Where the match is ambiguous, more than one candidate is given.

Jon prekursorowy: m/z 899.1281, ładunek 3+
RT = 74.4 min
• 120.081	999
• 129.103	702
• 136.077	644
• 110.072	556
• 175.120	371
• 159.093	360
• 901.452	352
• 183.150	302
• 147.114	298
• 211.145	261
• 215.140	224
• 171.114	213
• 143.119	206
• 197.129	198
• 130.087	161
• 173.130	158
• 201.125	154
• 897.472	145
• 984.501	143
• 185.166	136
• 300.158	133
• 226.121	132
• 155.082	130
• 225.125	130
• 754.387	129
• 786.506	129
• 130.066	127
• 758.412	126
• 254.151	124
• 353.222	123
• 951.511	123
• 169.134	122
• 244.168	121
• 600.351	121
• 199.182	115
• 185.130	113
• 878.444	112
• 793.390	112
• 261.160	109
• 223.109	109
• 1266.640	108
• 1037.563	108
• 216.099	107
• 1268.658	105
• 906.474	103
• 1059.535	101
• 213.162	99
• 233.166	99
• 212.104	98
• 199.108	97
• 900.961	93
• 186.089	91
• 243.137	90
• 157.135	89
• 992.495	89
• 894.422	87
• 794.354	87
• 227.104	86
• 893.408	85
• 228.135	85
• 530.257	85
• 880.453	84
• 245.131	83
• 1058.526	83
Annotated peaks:
- y1 +K, 147.114
- y3 +GG, 261.160
- y8, 758.412
- y10 +PE, 984.501
- b2 +AV, 171.114
- b3 +E, 300.158
- y1-H2O, 129.103
- y1-NH3, 130.087
- y5-H2O++, 243.137
- y18-NH3++, 880.453
- a2, 143.119
- internal-LGG, 228.135
- immonium Y, 136.077
Matches:
#1 AVELLYETALISSGYTPESPAELGGK (long shot)
Neutral mass: 2694.362 Da

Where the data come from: Proteins were proteolysed with trypsin. Fragmentation: HCD.